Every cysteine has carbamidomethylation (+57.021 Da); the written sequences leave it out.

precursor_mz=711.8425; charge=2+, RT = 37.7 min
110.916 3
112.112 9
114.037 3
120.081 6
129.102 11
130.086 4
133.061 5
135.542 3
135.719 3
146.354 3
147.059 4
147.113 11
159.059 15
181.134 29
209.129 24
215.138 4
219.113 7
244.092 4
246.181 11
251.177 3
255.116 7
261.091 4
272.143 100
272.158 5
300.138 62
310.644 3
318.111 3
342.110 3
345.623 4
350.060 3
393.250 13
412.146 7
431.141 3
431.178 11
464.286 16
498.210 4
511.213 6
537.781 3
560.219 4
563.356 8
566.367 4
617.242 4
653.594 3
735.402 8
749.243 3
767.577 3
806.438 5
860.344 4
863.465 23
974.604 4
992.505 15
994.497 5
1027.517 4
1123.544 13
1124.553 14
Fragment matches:
120.081: imm(F)
129.102: y1-H2O
130.086: y1-NH3
147.113: y1
159.059: a1
219.113: int(AF)
244.092: int(AGD)
246.181: y2
261.091: int(ME)
272.143: a2
300.138: b2
318.111: int(MEG)
393.250: y3
431.178: b3
464.286: y4
560.219: b4
563.356: y5
617.242: b5
735.402: y7
806.438: y8
863.465: y9
992.505: y10
1123.544: y11
1124.553: y11 isotope
Leading candidate: [+26.0157]-CLMEGAGDVAFVK
Confidence in the match: 0.85
Alternatives: -
Modified residues: an acetaldehyde adduct on the N-terminus | Mass error: +1.5 ppm | Share of listed intensity explained: 68% | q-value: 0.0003 | Protein: Serotransferrin (TF, Q29443) | Protein positions: 217-229 | Taxon: Bos taurus | Measured neutral mass: 1421.670 Da | Order taken from the database: C1-L2, G7-D8

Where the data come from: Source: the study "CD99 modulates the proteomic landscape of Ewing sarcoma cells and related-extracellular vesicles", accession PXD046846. Biological source: Homo sapiens. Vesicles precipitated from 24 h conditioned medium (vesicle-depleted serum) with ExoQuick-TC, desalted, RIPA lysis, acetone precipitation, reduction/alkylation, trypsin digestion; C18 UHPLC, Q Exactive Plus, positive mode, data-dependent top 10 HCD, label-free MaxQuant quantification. The peptides come from proteins digested with trypsin.